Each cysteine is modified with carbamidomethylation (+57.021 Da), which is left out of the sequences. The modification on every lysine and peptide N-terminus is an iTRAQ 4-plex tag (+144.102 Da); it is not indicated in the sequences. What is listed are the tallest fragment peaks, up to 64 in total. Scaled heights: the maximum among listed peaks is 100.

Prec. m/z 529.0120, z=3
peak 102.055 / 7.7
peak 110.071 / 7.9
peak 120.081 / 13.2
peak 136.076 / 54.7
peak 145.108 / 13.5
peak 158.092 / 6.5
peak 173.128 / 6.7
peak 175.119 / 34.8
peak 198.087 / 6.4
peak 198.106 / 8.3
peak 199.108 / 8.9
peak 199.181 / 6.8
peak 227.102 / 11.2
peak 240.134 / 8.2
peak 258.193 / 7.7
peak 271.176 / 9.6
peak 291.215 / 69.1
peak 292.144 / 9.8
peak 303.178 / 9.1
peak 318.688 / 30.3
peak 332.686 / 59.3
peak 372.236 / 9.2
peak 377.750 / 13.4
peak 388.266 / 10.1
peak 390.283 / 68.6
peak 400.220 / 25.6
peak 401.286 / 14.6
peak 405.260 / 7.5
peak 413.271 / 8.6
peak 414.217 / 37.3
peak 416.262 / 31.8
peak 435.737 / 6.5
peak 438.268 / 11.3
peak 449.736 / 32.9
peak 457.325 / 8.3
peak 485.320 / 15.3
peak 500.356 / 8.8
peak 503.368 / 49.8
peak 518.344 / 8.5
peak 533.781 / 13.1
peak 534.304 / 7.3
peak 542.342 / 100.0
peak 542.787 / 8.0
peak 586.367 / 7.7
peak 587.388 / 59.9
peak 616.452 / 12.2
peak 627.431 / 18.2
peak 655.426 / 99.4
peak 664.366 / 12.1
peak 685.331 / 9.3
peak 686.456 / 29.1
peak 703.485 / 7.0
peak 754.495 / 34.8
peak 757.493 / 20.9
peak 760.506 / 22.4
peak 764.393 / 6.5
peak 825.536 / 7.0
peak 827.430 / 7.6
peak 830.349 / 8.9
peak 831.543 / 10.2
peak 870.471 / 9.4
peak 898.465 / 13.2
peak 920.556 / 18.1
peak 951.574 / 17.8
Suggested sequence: GLGLGIVAGSLLVK
Certainty: 0.99
Molecular formula: C68[13C]6H133N17[15N]2O18
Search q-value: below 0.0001
Protein's organism: Mus musculus
Precursor neutral mass: 1584.014 Da
Identified fragments: 145.108 -> cleaved tag | 291.215 -> y(1) | 372.236 -> b(3) | 390.283 -> y(2) | 457.325 -> a(4) | 485.320 -> b(4) | 503.368 -> y(3) | 542.342 -> b(5) | 616.452 -> y(4) | 627.431 -> a(6) | 655.426 -> b(6) | 686.456 -> y(5)-NH3 | 703.485 -> y(5) | 754.495 -> b(7) | 760.506 -> y(6) | 825.536 -> b(8) | 831.543 -> y(7) | 951.574 -> b(10)-H2O

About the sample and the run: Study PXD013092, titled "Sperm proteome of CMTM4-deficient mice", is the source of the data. The biological material was derived from Mus musculus. Conditions of this sample: material: sperm; itraq mix: Cmtm4 knockout and wild type. Protease: trypsin. Instrument of acquisition: Q Exactive.